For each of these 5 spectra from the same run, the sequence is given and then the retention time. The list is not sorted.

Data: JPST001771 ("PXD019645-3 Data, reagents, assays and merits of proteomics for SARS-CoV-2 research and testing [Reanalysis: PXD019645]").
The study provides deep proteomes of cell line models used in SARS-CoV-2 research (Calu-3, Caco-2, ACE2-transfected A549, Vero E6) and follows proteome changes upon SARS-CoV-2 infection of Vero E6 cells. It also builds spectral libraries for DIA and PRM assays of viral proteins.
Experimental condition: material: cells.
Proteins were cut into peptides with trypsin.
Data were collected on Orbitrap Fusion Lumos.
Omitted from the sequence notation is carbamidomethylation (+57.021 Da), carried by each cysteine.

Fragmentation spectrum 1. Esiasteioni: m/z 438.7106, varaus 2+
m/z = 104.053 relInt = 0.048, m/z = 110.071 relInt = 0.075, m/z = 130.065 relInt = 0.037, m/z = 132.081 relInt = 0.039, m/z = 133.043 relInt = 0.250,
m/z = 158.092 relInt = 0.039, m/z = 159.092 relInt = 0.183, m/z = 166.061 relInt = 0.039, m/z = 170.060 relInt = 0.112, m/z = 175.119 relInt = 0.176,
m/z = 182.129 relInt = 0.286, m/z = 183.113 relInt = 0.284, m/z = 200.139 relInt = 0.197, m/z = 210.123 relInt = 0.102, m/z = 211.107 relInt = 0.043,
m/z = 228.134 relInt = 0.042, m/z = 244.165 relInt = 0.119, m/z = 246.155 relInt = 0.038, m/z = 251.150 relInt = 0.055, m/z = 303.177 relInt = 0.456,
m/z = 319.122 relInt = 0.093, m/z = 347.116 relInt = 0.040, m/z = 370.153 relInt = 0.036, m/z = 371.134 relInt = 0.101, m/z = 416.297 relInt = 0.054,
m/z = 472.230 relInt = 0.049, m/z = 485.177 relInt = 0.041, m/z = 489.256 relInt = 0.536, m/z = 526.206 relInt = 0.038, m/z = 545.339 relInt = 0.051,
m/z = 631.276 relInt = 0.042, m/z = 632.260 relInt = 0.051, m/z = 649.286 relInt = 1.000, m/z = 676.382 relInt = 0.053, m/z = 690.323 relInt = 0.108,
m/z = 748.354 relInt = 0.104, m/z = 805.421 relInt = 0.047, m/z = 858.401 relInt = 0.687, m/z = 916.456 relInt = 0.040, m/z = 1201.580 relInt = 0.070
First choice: QVCWGAR (very strong, 99%)
Peak labels: 133.043 Imm-C(cam) | 158.092 y1-NH3 | 159.092 Imm-W | 175.119 y1 | 200.139 a2 | 210.123 b2-H2O | 211.107 b2-NH3 | 228.134 b2 | 246.155 y2 | 303.177 y3 | 319.122 CW-CO internal | 347.116 CW internal | 370.153 b3-H2O | 371.134 b3-NH3 | 472.230 y4-NH3 | 489.256 y4 | 632.260 y5-NH3 | 649.286 y5 | 748.354 y6
Probably co-isolated: IHMQEMELKR, 3+, precursor 438.89. Ions: 251.150 b2 | 416.297 y3 | 545.339 y4 | 676.382 y5 | 805.421 y6 | 1201.580 y9
RT (min): 5.2

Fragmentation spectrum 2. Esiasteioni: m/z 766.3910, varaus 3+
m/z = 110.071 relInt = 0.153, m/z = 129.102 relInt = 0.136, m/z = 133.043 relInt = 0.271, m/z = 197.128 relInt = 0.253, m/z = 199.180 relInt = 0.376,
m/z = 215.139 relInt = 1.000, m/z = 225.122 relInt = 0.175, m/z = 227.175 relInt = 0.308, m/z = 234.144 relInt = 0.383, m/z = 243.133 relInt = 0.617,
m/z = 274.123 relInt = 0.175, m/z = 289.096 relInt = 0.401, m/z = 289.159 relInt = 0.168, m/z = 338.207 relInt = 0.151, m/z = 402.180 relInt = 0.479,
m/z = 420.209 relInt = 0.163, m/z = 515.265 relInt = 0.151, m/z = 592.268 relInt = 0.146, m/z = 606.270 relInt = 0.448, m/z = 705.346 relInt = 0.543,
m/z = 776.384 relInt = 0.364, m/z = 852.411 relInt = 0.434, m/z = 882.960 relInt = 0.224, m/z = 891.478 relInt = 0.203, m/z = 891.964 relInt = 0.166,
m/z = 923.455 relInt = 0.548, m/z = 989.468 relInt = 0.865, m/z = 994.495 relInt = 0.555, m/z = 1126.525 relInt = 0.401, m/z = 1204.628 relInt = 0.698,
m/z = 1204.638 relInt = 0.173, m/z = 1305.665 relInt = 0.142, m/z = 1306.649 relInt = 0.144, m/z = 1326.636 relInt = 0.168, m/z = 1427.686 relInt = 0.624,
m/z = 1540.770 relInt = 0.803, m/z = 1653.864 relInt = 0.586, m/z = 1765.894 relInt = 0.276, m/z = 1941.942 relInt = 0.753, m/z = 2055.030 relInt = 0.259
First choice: ELLCQLLTSLHHFVGEGESK (very strong, 99%)
Peak labels: 110.071 Imm-H | 129.102 y1-H2O | 133.043 Imm-C(cam) | 199.180 LL-CO internal | 215.139 a2 | 225.122 b2-H2O | 227.175 LL internal | 234.144 y2 | 243.133 b2 | 274.123 LC internal | 289.096 CQ internal | 338.207 b3-H2O | 402.180 LCQ internal | 420.209 y4 | 515.265 LLCQ internal | 606.270 y6 | 705.346 y7 | 852.411 y8 | 989.468 y9 | 1126.525 y10 | 1326.636 y12 | 1427.686 y13 | 1540.770 y14 | 1653.864 y15 | 1941.942 y17 | 2055.030 y18
RT (min): 15.4

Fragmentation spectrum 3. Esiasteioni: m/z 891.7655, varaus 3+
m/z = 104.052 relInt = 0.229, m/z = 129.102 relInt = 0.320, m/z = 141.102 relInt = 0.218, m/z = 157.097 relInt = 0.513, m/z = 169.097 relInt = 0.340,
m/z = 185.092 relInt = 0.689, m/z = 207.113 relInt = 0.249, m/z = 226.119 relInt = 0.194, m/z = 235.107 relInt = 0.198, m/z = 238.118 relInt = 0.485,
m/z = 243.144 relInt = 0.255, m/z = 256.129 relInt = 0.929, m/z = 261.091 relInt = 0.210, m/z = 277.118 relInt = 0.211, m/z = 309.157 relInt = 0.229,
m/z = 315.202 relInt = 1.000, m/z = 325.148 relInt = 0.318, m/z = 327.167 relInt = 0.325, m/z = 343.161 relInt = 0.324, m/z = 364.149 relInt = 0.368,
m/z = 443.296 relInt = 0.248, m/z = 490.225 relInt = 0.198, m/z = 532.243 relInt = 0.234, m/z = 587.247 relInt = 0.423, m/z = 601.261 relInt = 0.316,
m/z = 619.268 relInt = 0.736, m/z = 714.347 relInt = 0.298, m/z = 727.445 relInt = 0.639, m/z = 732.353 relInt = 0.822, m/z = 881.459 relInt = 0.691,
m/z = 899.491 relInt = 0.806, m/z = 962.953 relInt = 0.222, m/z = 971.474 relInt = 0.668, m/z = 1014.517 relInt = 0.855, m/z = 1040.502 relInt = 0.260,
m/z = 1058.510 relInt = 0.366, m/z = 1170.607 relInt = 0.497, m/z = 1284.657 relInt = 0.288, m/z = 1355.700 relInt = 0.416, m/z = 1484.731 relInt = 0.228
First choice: SPASFEIPASAMEANGVDGDGLNKPAK (very strong, 99%)
Peak labels: 104.052 Imm-M | 129.102 y1-H2O | 141.102 PA-CO internal | 157.097 a2 | 169.097 PA internal | 185.092 b2 | 207.113 SF-CO internal | 235.107 SF internal | 238.118 b3-H2O | 243.144 NK internal | 256.129 b3 | 261.091 ME internal | 277.118 FE internal | 315.202 y3 | 325.148 b4-H2O | 327.167 PASA internal | 343.161 b4 | 364.149 SFE internal | 443.296 y4 | 490.225 b5 | 587.247 PASAME internal | 601.261 b6-H2O | 619.268 b6 | 714.347 b7-H2O | 727.445 y7 | 732.353 b7 | 899.491 y9 | 962.953 y20-NH3^2 | 971.474 y20^2 | 1014.517 y10 | 1040.502 b11-H2O | 1058.510 b11 | 1170.607 y12 | 1284.657 y13 | 1355.700 y14 | 1484.731 y15
RT (min): 11.2

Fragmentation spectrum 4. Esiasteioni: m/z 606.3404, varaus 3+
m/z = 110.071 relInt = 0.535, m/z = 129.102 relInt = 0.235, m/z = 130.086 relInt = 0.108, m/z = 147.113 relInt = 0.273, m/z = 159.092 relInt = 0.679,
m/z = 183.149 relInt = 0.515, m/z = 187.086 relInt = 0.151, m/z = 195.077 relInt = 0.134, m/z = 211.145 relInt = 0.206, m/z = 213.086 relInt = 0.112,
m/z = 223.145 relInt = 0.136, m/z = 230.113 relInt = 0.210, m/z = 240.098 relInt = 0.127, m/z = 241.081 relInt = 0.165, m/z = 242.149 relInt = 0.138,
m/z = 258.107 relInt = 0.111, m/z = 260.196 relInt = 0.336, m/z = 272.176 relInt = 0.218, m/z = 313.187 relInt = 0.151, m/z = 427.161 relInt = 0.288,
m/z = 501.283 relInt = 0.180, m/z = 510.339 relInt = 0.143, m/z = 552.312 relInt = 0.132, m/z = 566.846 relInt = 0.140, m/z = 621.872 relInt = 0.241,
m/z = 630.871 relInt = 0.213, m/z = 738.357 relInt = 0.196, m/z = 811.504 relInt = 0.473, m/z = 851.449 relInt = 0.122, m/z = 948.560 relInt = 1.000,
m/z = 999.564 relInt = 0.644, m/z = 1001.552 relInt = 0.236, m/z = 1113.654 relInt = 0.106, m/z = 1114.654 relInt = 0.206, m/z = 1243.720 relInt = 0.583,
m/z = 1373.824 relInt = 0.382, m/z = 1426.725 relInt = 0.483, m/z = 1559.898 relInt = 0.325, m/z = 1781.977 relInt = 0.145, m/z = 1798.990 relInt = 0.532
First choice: QEWIQAIHSTIHLLK (very strong, 99%)
Peak labels: 110.071 Imm-H | 129.102 y1-H2O | 130.086 y1-NH3 | 147.113 y1 | 159.092 Imm-W | 230.113 a2 | 240.098 b2-H2O | 241.081 b2-NH3 | 242.149 IQ internal | 258.107 b2 | 260.196 y2 | 313.187 IQA internal | 427.161 b3-NH3 | 510.339 y4 | 566.846 y10^2 | 621.872 y11-H2O^2 | 630.871 y11^2 | 738.357 b6-H2O | 811.504 y7 | 851.449 b7-H2O | 948.560 y8 | 1243.720 y11-NH3 | 1373.824 y12 | 1426.725 b12-H2O | 1559.898 y13
RT (min): 11.9

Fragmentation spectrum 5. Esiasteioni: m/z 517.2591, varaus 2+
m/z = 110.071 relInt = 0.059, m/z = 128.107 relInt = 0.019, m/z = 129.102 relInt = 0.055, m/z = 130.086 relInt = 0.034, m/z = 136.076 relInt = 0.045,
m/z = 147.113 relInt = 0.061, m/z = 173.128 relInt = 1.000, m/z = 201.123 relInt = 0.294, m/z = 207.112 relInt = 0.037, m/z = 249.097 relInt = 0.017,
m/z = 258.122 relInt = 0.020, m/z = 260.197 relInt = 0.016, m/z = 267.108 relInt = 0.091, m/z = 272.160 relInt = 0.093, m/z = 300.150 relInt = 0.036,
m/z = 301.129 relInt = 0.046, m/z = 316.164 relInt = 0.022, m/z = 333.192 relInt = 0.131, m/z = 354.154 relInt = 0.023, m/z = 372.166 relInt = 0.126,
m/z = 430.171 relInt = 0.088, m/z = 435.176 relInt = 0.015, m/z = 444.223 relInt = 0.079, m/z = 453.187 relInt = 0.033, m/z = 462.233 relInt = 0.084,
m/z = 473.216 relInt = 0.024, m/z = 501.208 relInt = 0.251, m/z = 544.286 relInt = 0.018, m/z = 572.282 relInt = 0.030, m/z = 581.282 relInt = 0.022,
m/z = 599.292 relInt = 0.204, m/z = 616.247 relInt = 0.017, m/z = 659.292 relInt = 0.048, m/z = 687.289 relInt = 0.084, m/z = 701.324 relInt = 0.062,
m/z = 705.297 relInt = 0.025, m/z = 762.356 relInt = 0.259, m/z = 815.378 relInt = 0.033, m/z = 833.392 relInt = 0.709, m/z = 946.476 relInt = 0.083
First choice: SLAYHEWK (very strong, 99%)
Peak labels: 110.071 Imm-H | 129.102 y1-H2O | 130.086 y1-NH3 | 136.076 Imm-Y | 147.113 y1 | 173.128 a2 | 201.123 b2 | 249.097 HE-H2O internal | 267.108 HE internal | 272.160 b3 | 300.150 y4^2 | 301.129 YH internal | 316.164 y2-NH3 | 333.192 y2 | 372.166 AYH internal | 430.171 YHE internal | 435.176 HEW-H2O internal | 444.223 y3-H2O | 453.187 HEW internal | 462.233 y3 | 501.208 AYHE internal | 544.286 a5 | 572.282 b5 | 581.282 y4-H2O | 599.292 y4 | 616.247 YHEW internal | 701.324 b6 | 762.356 y5 | 815.378 y6-H2O | 833.392 y6 | 946.476 y7
RT (min): 5.3